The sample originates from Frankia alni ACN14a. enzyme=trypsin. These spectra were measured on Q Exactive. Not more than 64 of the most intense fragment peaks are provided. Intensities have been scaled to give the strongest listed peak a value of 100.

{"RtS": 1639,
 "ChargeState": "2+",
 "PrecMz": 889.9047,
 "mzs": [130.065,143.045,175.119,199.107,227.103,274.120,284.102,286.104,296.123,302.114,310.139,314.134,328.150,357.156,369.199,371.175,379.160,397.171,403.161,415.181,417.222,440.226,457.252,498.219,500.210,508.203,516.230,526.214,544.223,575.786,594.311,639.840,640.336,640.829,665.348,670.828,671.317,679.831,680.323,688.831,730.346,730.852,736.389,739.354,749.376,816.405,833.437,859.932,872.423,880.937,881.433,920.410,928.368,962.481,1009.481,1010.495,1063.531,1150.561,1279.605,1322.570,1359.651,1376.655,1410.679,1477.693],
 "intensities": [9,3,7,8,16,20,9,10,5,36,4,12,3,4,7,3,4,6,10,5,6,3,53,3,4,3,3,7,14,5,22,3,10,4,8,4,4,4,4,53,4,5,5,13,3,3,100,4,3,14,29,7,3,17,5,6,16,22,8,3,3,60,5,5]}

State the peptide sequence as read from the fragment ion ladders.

The precursor ion (m/z 889.9047, charge 2+) has a neutral mass of 1777.795 Da.

y series read C-terminus first; origin at water plus a proton (19.018):
y1 175.119: +156.101 = R
y(n) 457.252: +282.133 = residues left unassigned
y(n) 594.311: +137.059 = H
y(n) 665.348: +71.037 = A
y(n) 736.389: +71.041 = A
y(n) 833.437: +97.048 = P
y(n) 962.481: +129.044 = E
y(n) 1063.531: +101.050 = T
y(n) 1150.561: +87.030 = S
y(n) 1279.605: +129.044 = E
y(n) 1376.655: +97.050 = P
y(n) 1477.693: +101.038 = T
Delta (MH+ - last y): 301.11 = maybe D + W; order not shown

b ions: N-terminus first, starting mass one proton (1.007):
b2 302.114: +301.107 = maybe D + W; order not shown
b3 403.161: +101.047 = T
b4 500.210: +97.049 = P
b(n) 1322.570: +822.360 = residues left unassigned

The steps fix (301.107 Da)TPESTEPAAH(282.133 Da)R, where a mass stands for residues that they leave open.

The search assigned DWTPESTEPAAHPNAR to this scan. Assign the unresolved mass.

DW weighs 301.106, for the gap of 301.107.
PNA weighs 282.133, for the gap of 282.133.
Its calculated mass is 1777.802 Da, and the precursor gives 1777.795.

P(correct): 99%
Fragment matches:
833.437 y8
1376.655 y13
688.831 y13++
457.252 y4
302.114 b2
1150.561 y11
594.311 y5
274.120 a2
962.481 y9
227.103 int(PE)
1063.531 y10
544.223 int(PESTE)
739.354 y14++
314.134 int(PES)
403.161 b3
284.102 b2-H2O
665.348 y6
199.107 int(TP)
1279.605 y12
175.119 y1
417.222 y8++
415.181 int(TPES)
736.389 y7
575.786 y11++
1477.693 y14
730.852 y14-H2O++ 13C
296.123 int(PES-H2O)
730.346 y14-H2O++
679.831 y13-H2O++
680.323 y13-NH3++
500.210 b4
310.139 int(TPE-H2O)
1322.570 b12
328.150 int(TPE)
816.405 y8-NH3
928.368 b8-H2O
440.226 y4-NH3